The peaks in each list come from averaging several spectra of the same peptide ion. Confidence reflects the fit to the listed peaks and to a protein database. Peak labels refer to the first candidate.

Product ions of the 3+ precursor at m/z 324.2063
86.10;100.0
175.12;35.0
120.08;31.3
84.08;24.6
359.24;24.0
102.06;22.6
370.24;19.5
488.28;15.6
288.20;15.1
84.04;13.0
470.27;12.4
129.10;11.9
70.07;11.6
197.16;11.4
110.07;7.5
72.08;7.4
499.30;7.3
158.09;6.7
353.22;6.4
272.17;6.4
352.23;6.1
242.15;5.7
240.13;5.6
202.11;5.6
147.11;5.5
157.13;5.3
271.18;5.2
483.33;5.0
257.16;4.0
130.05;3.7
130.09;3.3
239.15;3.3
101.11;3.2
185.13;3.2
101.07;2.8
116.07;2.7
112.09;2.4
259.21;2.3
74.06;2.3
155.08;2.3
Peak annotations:
y1 175.12
y2 288.20
y3 359.24
y4 488.28
b2 257.16
b3 370.24
b4 483.33
y1-NH3 158.09
y2-NH3 271.18
y4-H2O 470.27
b2-H2O 239.15
b2-NH3 240.13
b2-H2O++ 120.08
b3-H2O 352.23
b3-NH3 353.22
a1 101.11
int AL-CO 157.13
int AL 185.13
int QL 242.15
imm. E-H2O 84.04
imm. K-NH3 84.08
imm. L/I 86.10
imm. Q 101.07
imm. E 102.06
imm. R-NH3 112.09
Putative IDs:
#1 KQLLEALR (99%)
Matched intensity: 81% | Protein: Uncharacterized protein YbjX (ybjX, P75829) | Protein's organism: Escherichia coli

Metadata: The sample analysed here came from Escherichia coli. Spectra were acquired by HCD fragmentation.